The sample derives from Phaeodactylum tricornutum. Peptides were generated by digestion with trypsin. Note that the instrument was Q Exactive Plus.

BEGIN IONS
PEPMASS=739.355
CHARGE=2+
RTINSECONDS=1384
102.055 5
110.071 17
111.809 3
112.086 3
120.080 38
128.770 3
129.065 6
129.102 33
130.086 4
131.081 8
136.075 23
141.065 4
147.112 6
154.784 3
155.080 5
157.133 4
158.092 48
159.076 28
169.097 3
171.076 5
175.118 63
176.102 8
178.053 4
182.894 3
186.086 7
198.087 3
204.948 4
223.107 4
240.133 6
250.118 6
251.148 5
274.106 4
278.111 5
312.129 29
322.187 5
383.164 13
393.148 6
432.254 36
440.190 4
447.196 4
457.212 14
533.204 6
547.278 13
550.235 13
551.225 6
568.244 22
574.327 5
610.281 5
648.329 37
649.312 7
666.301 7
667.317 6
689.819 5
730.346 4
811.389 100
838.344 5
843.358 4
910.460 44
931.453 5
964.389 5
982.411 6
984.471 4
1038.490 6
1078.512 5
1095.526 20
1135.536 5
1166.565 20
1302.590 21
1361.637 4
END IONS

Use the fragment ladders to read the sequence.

For precursor m/z 739.355 and charge 2+: neutral mass 1476.695 Da.

The y series is read from the C-terminus and starts from water plus a proton (19.018):
y1 175.118: +156.100 = R
y 432.254: +257.136 = a gap, perhaps A + W, or E + K, or R + T
y 547.278: +115.024 = D
y 648.329: +101.051 = T
y 811.389: +163.060 = Y
y 910.460: +99.071 = V
y 1095.526: +185.066 = a gap, perhaps A + N, or G + Q
y 1166.565: +71.039 = A
How far from the last y ion to MH+? 311.14 = a stretch of undetermined residues

b ions read from the N-terminal end; the starting point is a proton (1.007):
b2 159.076: +158.069 = a gap, perhaps A + S, or G + T
b3 312.129: +153.053 = H(+15.99)
b4 383.164: +71.035 = A
b5 440.190: +57.026 = G
b6 568.244: +128.054 = Q
b7 667.317: +99.073 = V

These singly charged ions give only part of the sequence: [158.069]H[Oxidation]AGQVYTD[257.136]R.

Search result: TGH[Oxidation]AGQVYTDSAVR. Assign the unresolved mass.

TG accounts for the 158.069 gap (calc. 158.069).
SAV accounts for the 257.136 gap (calc. 257.138).
Peptide mass: 1476.696 Da (calculated).

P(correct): 0.90
Assignments:
811.389  y7+
175.118  y1+
158.092  y1-NH3+
910.460  y8+
648.329  y6+
432.254  y4+
312.129  b3+
159.076  b2+
136.075  imm Y
568.244  b6+
1302.590  y12-NH3+
1095.526  y10+
1166.565  y11+
110.071  imm H
457.212  b9-H2O++
383.164  b4+
547.278  y5+
550.235  b6-H2O+
131.081  a2+
649.312  b7-H2O+
186.086  internal GQ
551.225  b6-NH3+
129.065  internal AG
667.317  b7+
1078.512  y10-NH3+
730.346  prec-H2O++
141.065  b2-H2O+
440.190  b5+
112.086  imm R-NH3